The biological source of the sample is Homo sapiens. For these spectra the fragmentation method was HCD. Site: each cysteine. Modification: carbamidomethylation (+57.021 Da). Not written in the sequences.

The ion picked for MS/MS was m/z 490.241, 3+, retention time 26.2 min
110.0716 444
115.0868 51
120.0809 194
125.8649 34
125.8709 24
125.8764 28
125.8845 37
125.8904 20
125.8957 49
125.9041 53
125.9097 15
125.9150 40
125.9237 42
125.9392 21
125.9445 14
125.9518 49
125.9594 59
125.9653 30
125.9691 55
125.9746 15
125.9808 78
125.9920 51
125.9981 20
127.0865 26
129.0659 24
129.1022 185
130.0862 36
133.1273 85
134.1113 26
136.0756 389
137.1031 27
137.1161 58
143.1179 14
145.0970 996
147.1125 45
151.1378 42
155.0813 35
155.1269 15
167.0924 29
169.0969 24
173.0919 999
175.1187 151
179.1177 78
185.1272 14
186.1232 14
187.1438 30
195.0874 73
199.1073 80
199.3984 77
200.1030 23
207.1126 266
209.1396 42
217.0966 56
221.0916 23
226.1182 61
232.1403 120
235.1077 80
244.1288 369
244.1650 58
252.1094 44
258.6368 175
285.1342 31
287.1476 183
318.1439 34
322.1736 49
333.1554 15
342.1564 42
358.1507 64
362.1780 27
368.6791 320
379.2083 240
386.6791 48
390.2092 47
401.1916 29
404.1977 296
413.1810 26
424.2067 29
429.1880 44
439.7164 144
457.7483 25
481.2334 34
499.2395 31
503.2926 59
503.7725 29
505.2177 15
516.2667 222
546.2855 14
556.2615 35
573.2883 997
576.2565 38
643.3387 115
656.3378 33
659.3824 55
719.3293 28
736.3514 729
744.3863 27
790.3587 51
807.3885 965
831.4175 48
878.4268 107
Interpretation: (+42.01)-YQRTAAYGHFGR
Assignment confidence: 99%
Mods: acetylation on the N-terminus
Chemical formula: C66H93N21O18
Calculated mass: 1467.7007 Da
Protein: S-adenosylmethionine synthase isoform type-2 (MAT2A, P31153)
Position in protein: 371-382
Species: Homo sapiens
Neutral mass: 1467.701 Da
Marked peaks: immonium H (110.0716), immonium F (120.0809), immonium Y (136.0756), TA-CO internal (145.0970), TA-H2O internal (155.0813), GH-CO internal (167.0924), TA internal (173.0919), y1 (175.1187), GH internal (195.0874), AY-CO internal (207.1126), YG internal (221.0916), TAA-H2O internal (226.1182), y2 (232.1403), AY internal (235.1077), TAA internal (244.1288), y4++ (258.6368), HF internal (285.1342), y5++ (287.1476), GHF internal (342.1564), YGH internal (358.1507), y3-NH3 (362.1780), y6++ (368.6791), y3 (379.2083), y7++ (404.1977), AYGH internal (429.1880), y8++ (439.7164), y9-H2O++ (481.2334), y4-NH3 (499.2395), YGHF internal (505.2177), y4 (516.2667), y5-NH3 (556.2615), y5 (573.2883), y6-NH3 (719.3293), y6 (736.3514), y7-NH3 (790.3587), y7 (807.3885), y8 (878.4268)